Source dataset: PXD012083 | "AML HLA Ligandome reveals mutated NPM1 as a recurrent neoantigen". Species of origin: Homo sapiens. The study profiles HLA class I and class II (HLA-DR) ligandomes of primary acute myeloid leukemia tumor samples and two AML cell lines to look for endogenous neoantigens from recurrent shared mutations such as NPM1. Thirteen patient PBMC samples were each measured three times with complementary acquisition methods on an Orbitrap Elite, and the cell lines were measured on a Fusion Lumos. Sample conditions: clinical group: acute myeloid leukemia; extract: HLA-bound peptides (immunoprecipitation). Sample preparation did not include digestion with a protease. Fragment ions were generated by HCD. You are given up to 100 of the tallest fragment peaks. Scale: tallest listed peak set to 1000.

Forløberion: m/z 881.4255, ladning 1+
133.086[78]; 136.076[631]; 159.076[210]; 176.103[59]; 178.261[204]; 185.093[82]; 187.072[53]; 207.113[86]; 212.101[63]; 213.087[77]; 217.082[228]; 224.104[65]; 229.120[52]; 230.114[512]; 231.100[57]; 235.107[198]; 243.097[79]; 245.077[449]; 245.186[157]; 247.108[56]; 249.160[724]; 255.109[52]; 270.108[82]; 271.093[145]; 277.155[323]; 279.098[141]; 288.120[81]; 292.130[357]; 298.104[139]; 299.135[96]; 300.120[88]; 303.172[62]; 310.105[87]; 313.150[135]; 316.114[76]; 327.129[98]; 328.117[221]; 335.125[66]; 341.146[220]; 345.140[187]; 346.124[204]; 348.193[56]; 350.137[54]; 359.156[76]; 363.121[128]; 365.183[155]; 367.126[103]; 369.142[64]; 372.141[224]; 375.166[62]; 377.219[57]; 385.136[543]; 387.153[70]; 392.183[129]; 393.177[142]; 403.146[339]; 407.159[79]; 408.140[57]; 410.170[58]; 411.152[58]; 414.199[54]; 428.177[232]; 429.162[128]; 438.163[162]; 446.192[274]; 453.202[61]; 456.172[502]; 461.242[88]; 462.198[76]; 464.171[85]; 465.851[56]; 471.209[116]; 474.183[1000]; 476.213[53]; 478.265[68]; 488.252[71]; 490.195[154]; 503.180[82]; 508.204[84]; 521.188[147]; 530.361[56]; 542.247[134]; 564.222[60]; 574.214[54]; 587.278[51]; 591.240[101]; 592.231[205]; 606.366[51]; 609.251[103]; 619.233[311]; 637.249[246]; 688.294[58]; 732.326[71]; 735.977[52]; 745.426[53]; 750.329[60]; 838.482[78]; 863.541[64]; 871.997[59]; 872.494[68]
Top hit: DETGAYLI
How sure: almost certain, 98%
PTMs: none
Formula: C39H60N8O15
Precursor error: +0.5 ppm
Cleavages seen: 6 of 7
Neutral mass: 880.418 Da
Residues the ladder does not order: D1-E2
Annotated peaks: 136.076 -> imm. Y; 212.101 -> internal TGA-18; 217.082 -> a(2); 230.114 -> internal TGA; 245.077 -> b(2); 245.186 -> y(2); 270.108 -> internal ETG-18; 288.120 -> internal ETG; 292.130 -> internal GAY; 346.124 -> b(3); 348.193 -> internal AYL; 359.156 -> internal ETGA; 385.136 -> b(4)-18; 393.177 -> internal TGAY; 403.146 -> b(4); 456.172 -> b(5)-18; 474.183 -> b(5); 609.251 -> a(6); 619.233 -> b(6)-18; 637.249 -> b(6); 732.326 -> b(7)-18; 750.329 -> b(7)